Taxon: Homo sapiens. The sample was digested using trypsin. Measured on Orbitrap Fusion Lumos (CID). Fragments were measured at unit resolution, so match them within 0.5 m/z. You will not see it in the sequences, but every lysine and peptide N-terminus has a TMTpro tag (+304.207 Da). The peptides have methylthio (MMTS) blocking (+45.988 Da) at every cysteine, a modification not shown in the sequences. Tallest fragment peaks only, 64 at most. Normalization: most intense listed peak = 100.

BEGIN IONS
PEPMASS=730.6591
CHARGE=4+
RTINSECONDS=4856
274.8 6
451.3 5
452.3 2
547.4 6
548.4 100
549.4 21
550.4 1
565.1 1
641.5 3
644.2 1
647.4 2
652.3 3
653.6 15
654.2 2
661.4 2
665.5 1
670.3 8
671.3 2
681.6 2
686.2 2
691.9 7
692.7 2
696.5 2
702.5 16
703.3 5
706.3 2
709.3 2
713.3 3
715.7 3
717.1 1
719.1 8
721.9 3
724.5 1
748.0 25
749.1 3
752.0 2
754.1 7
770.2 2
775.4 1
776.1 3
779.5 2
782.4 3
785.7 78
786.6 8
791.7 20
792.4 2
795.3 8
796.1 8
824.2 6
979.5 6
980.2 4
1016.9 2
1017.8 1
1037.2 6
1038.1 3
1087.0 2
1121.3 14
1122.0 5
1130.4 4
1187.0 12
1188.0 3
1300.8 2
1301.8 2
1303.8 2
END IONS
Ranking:
1. FSMPGFKGEGPDVDVSLPK (0.99)
Mods: only the fixed ones
Molecular formula: C115[13C]21H214N24[15N]6O37S
Calculated mass: 2918.6034 Da
Precursor mass error: +1.3 ppm
Intensity explained: 44%
Bond coverage: 8 of 18
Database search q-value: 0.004
From protein: Neuroblast differentiation-associated protein AHNAK (AHNAK, Q09666)
Organism: Homo sapiens
Observed mass: 2918.607 Da
Order not fixed by the main ion series: F1-M3, P4-K7, G8-E9, G10-V13, V15-S16
Annotated peaks: y2(2+) at 274.8, y1 at 451.3, y2 at 548.4, y2+i at 549.4, b3-H2O at 652.3, y3 at 661.4, b3 at 670.3, b3+i at 671.3, b7(2+) at 702.5, b9(2+) at 795.3, b13(2+) at 979.5, b14(2+) at 1037.2, b16-H2O(2+) at 1121.3, b16(2+) at 1130.4, b17(2+) at 1187.0